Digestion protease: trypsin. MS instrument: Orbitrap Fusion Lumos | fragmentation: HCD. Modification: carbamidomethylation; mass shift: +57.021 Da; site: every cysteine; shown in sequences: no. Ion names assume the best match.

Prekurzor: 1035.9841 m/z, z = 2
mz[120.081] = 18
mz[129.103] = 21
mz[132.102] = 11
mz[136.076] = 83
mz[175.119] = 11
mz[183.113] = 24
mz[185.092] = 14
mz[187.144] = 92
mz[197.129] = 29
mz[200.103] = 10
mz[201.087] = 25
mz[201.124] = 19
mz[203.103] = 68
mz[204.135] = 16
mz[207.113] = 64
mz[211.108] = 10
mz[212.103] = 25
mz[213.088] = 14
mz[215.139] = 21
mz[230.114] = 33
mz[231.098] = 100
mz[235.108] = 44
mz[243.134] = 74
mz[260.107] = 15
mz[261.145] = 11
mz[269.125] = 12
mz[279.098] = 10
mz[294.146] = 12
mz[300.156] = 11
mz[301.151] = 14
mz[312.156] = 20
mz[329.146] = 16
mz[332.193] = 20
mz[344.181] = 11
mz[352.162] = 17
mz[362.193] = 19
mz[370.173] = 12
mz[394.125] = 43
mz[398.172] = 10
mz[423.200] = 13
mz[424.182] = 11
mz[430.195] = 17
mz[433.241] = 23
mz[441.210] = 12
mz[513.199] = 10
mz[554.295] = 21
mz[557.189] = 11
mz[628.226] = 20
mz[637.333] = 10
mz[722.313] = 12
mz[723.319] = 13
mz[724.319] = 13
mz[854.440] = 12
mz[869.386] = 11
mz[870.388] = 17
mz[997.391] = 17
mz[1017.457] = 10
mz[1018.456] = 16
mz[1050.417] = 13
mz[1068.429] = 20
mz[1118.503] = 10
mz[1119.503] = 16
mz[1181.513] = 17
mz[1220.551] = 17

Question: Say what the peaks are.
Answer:
m/z 132.102: y1
m/z 261.145: y2
m/z 362.193: y3
m/z 235.108: b2
m/z 398.172: b3
m/z 513.199: b4
m/z 628.226: b5
m/z 997.391: b9
m/z 1068.429: b10
m/z 1181.513: b11
m/z 243.134: y2-18
m/z 344.181: y3-18
m/z 1050.417: b10-18
m/z 207.113: a2
m/z 370.173: a3
m/z 212.103: int. GTA-18
m/z 230.114: int. GTA
m/z 269.125: int. PNG
m/z 300.156: int. AEV
m/z 301.151: int. TQA
m/z 329.146: int. QAE
m/z 394.125: int. YDD
m/z 430.195: int. TQAE
m/z 441.210: int. PNGTA
m/z 554.295: int. PNGTAL
m/z 557.189: int. YYDD
m/z 136.076: immonium Y

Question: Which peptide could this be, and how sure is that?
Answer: AYYDDPNGTALTQAEVTEL
Confidence: confident, 99%